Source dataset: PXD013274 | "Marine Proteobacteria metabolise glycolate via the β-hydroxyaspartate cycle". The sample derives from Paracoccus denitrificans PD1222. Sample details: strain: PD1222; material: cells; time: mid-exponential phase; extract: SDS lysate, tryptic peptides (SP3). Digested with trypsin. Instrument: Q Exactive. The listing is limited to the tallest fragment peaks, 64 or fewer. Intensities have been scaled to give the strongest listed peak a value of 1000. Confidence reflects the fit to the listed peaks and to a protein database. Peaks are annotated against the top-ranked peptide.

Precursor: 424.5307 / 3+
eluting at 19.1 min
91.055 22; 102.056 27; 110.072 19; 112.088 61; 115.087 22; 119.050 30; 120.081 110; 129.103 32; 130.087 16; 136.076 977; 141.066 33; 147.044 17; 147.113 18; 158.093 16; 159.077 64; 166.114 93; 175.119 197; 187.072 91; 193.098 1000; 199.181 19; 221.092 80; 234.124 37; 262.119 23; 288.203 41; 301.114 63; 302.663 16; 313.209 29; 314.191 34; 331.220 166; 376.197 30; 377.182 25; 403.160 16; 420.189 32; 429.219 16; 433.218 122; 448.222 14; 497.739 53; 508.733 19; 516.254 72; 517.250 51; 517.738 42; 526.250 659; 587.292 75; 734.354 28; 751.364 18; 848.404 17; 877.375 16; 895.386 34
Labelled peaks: 102.06 is imm. E | 112.09 is imm. R-NH3 | 120.08 is imm. F | 136.08 is imm. Y | 141.07 is int AS-H2O | 158.09 is y1-NH3 | 159.08 is int AS | 166.11 is y2^2 | 175.12 is y1 | 187.07 is int GE | 193.10 is a2 | 221.09 is b2 | 234.12 is int NF-CO | 262.12 is int NF | 301.11 is int GEN | 302.66 is y5^2 | 313.21 is y2-H2O | 314.19 is y2-NH3 | 331.22 is y2 | 376.20 is y6^2 | 420.19 is int NFAS | 429.22 is y3-NH3 | 433.22 is y7^2 | 497.74 is y8^2 | 516.25 is y4-NH3 | 517.25 is y9-H2O^2 | 517.74 is y9-NH3^2 | 526.25 is y9^2 | 587.29 is y5-NH3 | 734.35 is y6-NH3 | 848.40 is y7-NH3
Putative peptide: GYGENFASDRR (very high, 99%)
Mods: none
Chemical formula: C53H78N18O19
Precursor error: +0.9 ppm
Protein's organism: Paracoccus denitrificans